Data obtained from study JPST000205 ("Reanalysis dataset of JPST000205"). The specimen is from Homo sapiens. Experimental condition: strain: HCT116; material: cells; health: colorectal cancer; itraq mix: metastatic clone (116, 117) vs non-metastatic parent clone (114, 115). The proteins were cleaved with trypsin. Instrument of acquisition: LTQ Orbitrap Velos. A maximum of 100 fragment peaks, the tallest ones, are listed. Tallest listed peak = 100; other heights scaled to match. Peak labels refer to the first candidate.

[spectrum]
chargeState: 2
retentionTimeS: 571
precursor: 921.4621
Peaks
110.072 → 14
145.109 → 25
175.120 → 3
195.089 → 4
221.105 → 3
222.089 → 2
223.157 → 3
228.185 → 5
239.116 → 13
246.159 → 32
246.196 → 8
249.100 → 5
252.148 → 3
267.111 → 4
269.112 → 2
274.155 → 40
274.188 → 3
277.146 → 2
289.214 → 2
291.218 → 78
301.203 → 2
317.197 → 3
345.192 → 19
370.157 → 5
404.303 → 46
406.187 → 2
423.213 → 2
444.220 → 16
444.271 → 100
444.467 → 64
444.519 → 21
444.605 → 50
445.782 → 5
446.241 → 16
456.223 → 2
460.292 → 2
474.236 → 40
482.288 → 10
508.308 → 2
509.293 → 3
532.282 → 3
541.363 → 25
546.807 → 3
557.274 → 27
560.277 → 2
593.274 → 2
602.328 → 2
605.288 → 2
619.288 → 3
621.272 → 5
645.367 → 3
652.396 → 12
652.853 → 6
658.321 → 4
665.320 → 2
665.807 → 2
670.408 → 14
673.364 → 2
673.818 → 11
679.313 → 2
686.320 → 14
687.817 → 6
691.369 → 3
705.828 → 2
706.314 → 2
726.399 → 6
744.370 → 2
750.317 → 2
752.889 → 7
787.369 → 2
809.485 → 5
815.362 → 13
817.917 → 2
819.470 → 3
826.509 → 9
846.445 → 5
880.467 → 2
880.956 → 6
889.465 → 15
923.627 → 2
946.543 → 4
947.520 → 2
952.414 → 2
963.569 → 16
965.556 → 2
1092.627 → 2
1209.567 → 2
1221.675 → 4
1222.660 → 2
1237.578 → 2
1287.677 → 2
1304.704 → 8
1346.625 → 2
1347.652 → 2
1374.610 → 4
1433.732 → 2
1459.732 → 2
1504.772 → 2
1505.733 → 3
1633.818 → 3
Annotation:
| m/z | ion |
|---|---|
| 110.072 | H immonium |
| 145.109 | cleaved tag |
| 239.116 | int. EH-CO |
| 246.159 | a1 |
| 249.100 | int. EH-H2O |
| 267.111 | int. EH |
| 274.155 | b1 |
| 274.188 | y1-NH3 |
| 291.218 | y1 |
| 317.197 | a2 |
| 345.192 | b2 |
| 404.303 | y2 |
| 423.213 | int. EHR |
| 446.241 | a3 |
| 456.223 | b3-H2O |
| 474.236 | b3 |
| 482.288 | y6++ |
| 541.363 | y3 |
| 546.807 | y7++ |
| 557.274 | b4-CH4SO |
| 560.277 | int. HREH |
| 593.274 | a4 |
| 602.328 | y8-H2O++ |
| 621.272 | b4 |
| 652.396 | y4-H2O |
| 670.408 | y4 |
| 686.320 | b5-CH4SO |
| 750.317 | b5 |
| 809.485 | y5-NH3 |
| 815.362 | b6-CH4SO |
| 826.509 | y5 |
| 889.465 | parent-CH4SO++ |
| 946.543 | y6-NH3 |
| 952.414 | b7-CH4SO |
| 963.569 | y6 |
| 1237.578 | b9-CH4SO |
| 1304.704 | y9-CH4SO |
| 1374.610 | b10-CH4SO |
| 1433.732 | y10-CH4SO |
| 1504.772 | y11-CH4SO |
Top candidate: (+144.10)-EAEM(+15.99)EEHREHIK(+144.10) (0.99)
Modifications: an iTRAQ 4-plex tag on the N-terminus, oxidation on M4 and an iTRAQ 4-plex tag on K12
Theoretical neutral mass: 1840.8981 Da
Intensity explained: 56%
Bond coverage: 11 of 11
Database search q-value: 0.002
Species: Homo sapiens
Precursor neutral mass: 1840.910 Da